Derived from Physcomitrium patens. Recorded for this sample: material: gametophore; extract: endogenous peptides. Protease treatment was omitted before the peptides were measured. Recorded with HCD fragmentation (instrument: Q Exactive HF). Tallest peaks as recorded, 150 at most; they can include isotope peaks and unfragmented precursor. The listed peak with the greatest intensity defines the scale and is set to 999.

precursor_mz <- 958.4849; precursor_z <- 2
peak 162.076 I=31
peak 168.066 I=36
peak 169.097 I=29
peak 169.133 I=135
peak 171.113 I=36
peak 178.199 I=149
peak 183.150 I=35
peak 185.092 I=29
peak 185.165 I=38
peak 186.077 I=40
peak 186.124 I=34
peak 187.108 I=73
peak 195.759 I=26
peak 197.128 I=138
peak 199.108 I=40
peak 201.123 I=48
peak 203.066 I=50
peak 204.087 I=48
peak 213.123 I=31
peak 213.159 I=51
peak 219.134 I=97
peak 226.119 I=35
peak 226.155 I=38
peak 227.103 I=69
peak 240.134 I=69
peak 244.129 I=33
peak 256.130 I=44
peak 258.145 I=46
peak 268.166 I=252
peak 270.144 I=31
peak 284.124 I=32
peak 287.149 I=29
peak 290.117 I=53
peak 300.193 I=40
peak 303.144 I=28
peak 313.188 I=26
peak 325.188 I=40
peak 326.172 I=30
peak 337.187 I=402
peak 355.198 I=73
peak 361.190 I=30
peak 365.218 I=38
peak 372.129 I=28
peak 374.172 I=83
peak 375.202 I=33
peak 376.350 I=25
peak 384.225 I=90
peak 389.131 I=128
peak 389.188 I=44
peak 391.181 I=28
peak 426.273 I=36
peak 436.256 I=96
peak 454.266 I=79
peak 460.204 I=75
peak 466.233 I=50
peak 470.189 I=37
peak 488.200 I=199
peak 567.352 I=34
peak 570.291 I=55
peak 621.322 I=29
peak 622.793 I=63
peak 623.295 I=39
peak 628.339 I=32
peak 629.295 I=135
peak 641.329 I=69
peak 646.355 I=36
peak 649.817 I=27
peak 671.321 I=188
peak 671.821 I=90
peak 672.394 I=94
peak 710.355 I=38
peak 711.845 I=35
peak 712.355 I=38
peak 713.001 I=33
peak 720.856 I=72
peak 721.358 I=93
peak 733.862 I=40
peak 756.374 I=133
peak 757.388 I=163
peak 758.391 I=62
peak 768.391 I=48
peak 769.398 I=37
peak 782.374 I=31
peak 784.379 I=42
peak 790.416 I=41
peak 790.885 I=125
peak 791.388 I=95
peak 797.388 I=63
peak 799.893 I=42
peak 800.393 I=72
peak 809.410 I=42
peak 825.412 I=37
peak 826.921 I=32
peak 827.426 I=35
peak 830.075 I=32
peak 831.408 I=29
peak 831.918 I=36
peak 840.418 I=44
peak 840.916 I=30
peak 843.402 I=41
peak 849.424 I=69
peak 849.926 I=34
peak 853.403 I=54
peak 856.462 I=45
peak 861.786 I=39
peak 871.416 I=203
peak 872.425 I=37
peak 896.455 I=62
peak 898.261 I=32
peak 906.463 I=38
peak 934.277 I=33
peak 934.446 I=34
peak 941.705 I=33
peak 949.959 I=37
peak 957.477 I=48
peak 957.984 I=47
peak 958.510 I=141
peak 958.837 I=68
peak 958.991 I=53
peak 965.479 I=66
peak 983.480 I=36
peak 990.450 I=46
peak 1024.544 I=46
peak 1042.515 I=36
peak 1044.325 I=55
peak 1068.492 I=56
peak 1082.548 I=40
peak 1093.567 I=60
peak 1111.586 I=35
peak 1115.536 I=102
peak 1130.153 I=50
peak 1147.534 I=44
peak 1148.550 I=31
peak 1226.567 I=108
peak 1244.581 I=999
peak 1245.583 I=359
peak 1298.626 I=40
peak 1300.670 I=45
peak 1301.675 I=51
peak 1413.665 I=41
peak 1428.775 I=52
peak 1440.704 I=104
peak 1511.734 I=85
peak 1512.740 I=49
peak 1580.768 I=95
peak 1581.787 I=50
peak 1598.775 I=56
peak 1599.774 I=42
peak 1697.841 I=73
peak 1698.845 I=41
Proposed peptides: {"SDADVKPASPFEPVASVIS": "firm, 99%"}
Modifications: none; Chemical formula: C85H134N20O30; Precursor mass error: -1.2 ppm; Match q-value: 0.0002; Protein: Rhodanese domain-containing protein (LOC112291927, A0A2K1JJ62); Order not fixed by the main ion series: S1-D2, A3-D4, P7-A8, P10-F11, I18-S19
Labelled peaks:
| m/z | ion |
|---|---|
| 169.097 | int(PA) |
| 169.133 | int(PV-CO) |
| 171.113 | int(VA) |
| 185.092 | int(SP) |
| 185.165 | int(VI-CO) |
| 187.108 | int(SV) |
| 197.128 | int(PV) |
| 199.108 | int(EP-CO) |
| 201.123 | y2-H2O |
| 203.066 | b2 |
| 213.159 | int(VI) |
| 219.134 | y2 |
| 226.155 | int(KP) |
| 227.103 | int(EP) |
| 240.134 | int(VAS-H2O) |
| 256.130 | int(PAS) |
| 258.145 | int(VAS) |
| 268.166 | int(PVA) |
| 300.193 | y3-H2O |
| 326.172 | int(EPV) |
| 355.198 | int(PVAS) |
| 374.172 | int(PFE) |
| 384.225 | int(KPAS) |
| 389.131 | b4 |
| 454.266 | int(PVASV) |
| 460.204 | a5 |
| 470.189 | b5-H2O |
| 488.200 | b5 |
| 567.352 | int(PVASVI) |
| 570.291 | int(PFEPV) |
| 622.793 | b12++ |
| 623.295 | b12++ 13C |
| 629.295 | int(PASPFE) |
| 641.329 | int(PFEPVA) |
| 671.321 | b13++ |
| 671.821 | b13++ 13C |
| 672.394 | y7 |
| 711.845 | b14-H2O++ |
| 720.856 | b14++ |
| 721.358 | b14++ 13C |
| 756.374 | b15++ |
| 784.379 | b8 |
| 790.885 | b16-H2O++ |
| 791.388 | b16-H2O++ 13C |
| 799.893 | b16++ |
| 800.393 | b16++ 13C |
| 840.418 | b17-H2O++ |
| 840.916 | b17-H2O++ 13C |
| 849.424 | b17++ |
| 849.926 | b17++ 13C |
| 853.403 | b9-H2O |
| 871.416 | b9 |
| 872.425 | b9 13C |
| 906.463 | y18-NH3++ |
| 1115.536 | b11 |
| 1226.567 | b12-H2O |
| 1244.581 | b12 |
| 1245.583 | b12 13C |
| 1300.670 | y13 |
| 1301.675 | y13 13C |
| 1428.775 | y14 |
| 1440.704 | b14 |
| 1511.734 | b15 |
| 1512.740 | b15 13C |
| 1580.768 | b16-H2O |
| 1598.775 | b16 |
| 1599.774 | b16 13C |
| 1697.841 | b17 |
| 1698.845 | b17 13C |